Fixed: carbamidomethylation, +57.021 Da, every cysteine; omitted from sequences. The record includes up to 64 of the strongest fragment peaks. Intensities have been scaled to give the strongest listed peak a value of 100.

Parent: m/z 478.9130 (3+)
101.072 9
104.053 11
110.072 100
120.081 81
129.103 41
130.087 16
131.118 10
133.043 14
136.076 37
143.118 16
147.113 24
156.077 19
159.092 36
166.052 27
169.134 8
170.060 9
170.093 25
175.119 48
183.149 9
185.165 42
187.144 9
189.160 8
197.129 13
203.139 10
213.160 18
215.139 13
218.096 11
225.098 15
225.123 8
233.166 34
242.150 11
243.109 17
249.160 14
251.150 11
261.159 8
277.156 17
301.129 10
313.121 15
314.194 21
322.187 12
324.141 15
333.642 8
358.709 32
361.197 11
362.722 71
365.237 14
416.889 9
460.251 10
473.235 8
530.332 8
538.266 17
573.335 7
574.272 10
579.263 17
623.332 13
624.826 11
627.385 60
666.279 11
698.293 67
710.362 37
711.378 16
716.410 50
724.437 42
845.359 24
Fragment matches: 110.072 (H immonium); 136.076 (Y immonium); 159.092 (W immonium); 175.119 (y1); 314.194 (y5^2+); 324.141 (b2); 362.722 (y6^2+); 416.889 (y10^3+); 473.235 (p-NH3^3+); 530.332 (y4); 624.826 (y10^2+); 627.385 (y5); 724.437 (y6)
First choice: WHYSHPPLLER, confident
Mods: none
Formula: C68H95N19O16
Monoisotopic mass: 1433.7204 Da
Mass error: -2.3 ppm
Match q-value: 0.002
Precursor neutral mass: 1433.717 Da
Peptide ends: one end was not made by the enzyme
Stretches of unproven order: Y3-H5, L8-E10

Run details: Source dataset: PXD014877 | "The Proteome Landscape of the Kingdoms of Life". Sample details: organism: Gallus gallus; fraction: high-pH fraction 7. Cleavage enzyme: trypsin. Fragment spectra were generated by HCD and measured on Q Exactive.